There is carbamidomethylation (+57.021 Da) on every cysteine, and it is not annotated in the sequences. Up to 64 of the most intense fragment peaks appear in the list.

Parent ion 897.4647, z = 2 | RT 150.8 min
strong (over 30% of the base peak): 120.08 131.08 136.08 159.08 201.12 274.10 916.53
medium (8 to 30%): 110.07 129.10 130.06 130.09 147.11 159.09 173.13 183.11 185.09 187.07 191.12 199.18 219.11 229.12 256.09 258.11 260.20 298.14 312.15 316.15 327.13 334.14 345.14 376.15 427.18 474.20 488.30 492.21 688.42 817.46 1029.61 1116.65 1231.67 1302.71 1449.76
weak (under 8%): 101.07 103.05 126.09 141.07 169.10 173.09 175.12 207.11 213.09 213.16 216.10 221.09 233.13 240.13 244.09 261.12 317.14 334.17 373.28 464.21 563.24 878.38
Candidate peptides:
1) SADAFADSLVESLDILK 99%
Chemical formula: C79H128N18O29; Theoretical neutral mass: 1792.9095 Da; Share of listed intensity explained: 77%; Bond coverage: 14 of 16; From protein: Choline/Carnitine o-acyltransferase family protein (Bma-cpt-2, A0A4E9FGC1); Location: 630-646; Stretches of unproven order: S1-A2, S12-L13
Fragment matches:
* 120.08 = Imm-F
* 129.10 = y1-H2O+
* 130.09 = y1-NH3+
* 131.08 = a2+
* 141.07 = b2-H2O+
* 147.11 = y1+
* 159.08 = b2+
* 173.13 = internal SL-CO
* 183.11 = internal SL-H2O
* 187.07 = internal AD
* 191.12 = internal AF-CO
* 201.12 = internal SL
* 213.16 = internal LV
* 219.11 = internal AF
* 229.12 = internal VE
* 256.09 = b3-H2O+
* 258.11 = internal ADA
* 260.20 = y2+
* 274.10 = b3+
* 298.14 = internal DSL-H2O
* 316.15 = internal DSL
* 317.14 = a4+
* 327.13 = b4-H2O+
* 334.14 = internal DAF
* 345.14 = b4+
* 373.28 = y3+
* 464.21 = a5+
* 474.20 = b5-H2O+
* 488.30 = y4+
* 492.21 = b5+
* 563.24 = b6+
* 688.42 = y6+
* 817.46 = y7+
* 878.38 = b9+
* 916.53 = y8+
* 1029.61 = y9+
* 1116.65 = y10+
* 1231.67 = y11+
* 1302.71 = y12+
* 1449.76 = y13+

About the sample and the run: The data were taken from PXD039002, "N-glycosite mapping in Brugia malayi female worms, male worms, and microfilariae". Species of origin: Brugia malayi. Experimental condition: material: microfilariae; time: microfilariae; treatment: PNGase F deglycosylation in 18O water; extract: total tryptic peptides (no enrichment). Proteolysis: trypsin. Acquired on Q Exactive with HCD.